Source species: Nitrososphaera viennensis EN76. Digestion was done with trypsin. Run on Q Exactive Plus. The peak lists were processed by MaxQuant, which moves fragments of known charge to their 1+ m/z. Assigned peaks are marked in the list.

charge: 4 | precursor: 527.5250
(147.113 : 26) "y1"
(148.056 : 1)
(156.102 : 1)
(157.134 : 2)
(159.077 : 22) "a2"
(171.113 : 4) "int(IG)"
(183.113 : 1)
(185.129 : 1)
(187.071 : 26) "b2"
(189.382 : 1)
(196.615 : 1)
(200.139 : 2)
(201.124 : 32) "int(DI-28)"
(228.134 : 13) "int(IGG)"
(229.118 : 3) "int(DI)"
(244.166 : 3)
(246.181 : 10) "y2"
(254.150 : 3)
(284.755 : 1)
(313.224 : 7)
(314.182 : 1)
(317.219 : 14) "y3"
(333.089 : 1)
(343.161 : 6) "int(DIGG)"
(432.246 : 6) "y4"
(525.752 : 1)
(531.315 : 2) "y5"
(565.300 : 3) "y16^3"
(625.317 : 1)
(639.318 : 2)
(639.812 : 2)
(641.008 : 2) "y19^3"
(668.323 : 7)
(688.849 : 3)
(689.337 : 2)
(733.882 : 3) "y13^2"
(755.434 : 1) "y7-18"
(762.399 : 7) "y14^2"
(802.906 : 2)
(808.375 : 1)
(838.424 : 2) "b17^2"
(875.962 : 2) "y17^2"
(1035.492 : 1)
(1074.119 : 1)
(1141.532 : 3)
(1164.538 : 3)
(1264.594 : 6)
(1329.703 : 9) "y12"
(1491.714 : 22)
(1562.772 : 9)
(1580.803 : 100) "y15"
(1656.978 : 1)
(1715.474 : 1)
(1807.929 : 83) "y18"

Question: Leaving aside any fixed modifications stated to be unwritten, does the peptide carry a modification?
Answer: No, there is none to report.

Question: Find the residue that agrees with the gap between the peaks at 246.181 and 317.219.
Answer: Taking the difference yields 71.038, in agreement with alanine (A), residue mass 71.037.

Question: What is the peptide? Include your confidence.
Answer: ADIGGIGGHTRPSDELVDAVK (prob. 0.99)

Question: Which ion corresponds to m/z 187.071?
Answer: m/z 187.071 corresponds to b2, i.e. the first 2 residues (AD), charge 1+.